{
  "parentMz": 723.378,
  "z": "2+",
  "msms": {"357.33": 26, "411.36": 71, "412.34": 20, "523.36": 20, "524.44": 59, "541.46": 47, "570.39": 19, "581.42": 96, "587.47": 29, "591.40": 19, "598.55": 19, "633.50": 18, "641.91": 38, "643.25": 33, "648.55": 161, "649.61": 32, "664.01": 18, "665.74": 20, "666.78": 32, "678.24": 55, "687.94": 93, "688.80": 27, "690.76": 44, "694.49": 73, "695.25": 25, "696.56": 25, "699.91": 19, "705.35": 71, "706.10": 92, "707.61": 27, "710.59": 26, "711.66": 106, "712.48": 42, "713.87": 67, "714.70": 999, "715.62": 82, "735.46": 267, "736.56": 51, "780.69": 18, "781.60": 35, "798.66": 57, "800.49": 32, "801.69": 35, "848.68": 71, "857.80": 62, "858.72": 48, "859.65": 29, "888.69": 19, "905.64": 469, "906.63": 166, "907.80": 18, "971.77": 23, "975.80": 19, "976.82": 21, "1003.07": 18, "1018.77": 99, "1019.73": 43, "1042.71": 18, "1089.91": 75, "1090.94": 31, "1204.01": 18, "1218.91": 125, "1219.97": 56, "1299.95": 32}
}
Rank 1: QVEALGLSGSDLEK (prob. 99%)
Formula: C61H104N16O24
Theoretical neutral mass: 1444.7409 Da
Stretches of unproven order: Q1-V2, G9-K14
Explained peaks:
- y6+, 648.55
- y7+, 735.46
- y8+, 848.68
- y9+, 905.64
- y10+, 1018.77
- y11+, 1089.91
- y12+, 1218.91
- b3+, 357.33
- b5+, 541.46
- b6+, 598.55
- b7+, 711.66
- b8+, 798.66
- b4-NH3+, 411.36
- b5-NH3+, 524.44
- b6-NH3+, 581.42
- b7-NH3+, 694.49
- b8-NH3+, 781.60
- p-H2O++, 714.70
- b4-NH3+ isotope, 412.34
- y6+ isotope, 649.61
- b7+ isotope, 712.48
- y7+ isotope, 736.56
- y9+ isotope, 906.63
- y10+ isotope, 1019.73
- y11+ isotope, 1090.94
- y12+ isotope, 1219.97

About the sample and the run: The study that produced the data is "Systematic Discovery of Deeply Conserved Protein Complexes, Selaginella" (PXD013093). The sample was sourced from Selaginella moellendorffii. The sample: run type: fraction series; material: green tissue; extract: native protein extract, size exclusion chromatography; fraction: SEC fraction 03. enzyme=trypsin. The instrument used was Orbitrap Fusion Lumos. Expect fragment mass errors of up to 0.5 m/z.